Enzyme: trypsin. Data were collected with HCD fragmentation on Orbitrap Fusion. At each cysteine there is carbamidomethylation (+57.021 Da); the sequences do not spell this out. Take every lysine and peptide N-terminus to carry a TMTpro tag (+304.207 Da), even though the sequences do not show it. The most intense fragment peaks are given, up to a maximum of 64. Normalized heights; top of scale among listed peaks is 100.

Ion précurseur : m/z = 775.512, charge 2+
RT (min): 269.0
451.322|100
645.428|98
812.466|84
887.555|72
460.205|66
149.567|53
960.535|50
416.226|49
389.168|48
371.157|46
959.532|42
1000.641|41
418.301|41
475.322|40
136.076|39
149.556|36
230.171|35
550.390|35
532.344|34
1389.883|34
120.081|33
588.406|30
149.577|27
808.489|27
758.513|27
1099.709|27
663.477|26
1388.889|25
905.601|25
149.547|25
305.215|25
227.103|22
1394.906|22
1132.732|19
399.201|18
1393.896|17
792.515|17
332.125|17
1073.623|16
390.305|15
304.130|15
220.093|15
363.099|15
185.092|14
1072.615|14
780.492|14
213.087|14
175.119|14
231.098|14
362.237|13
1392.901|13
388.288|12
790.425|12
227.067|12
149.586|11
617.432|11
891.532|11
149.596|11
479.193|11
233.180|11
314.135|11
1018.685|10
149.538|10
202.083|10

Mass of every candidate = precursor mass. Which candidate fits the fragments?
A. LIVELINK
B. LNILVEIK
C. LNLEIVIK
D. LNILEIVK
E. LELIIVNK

D
Matches among the b and y ions: 4 for A, 10 for B, 10 for C, 14 for D and 4 for E.

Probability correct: 0.99
Fragment assignments:
* 451.322 = y1
* 550.390 = y2
* 663.477 = y3
* 792.515 = y4
* 905.601 = y5
* 1018.685 = y6
* 1132.732 = y7
* 418.301 = b1
* 532.344 = b2
* 645.428 = b3
* 758.513 = b4
* 887.555 = b5
* 1000.641 = b6
* 1099.709 = b7
* 390.305 = a1
* 617.432 = a3
* 305.215 = cleaved tag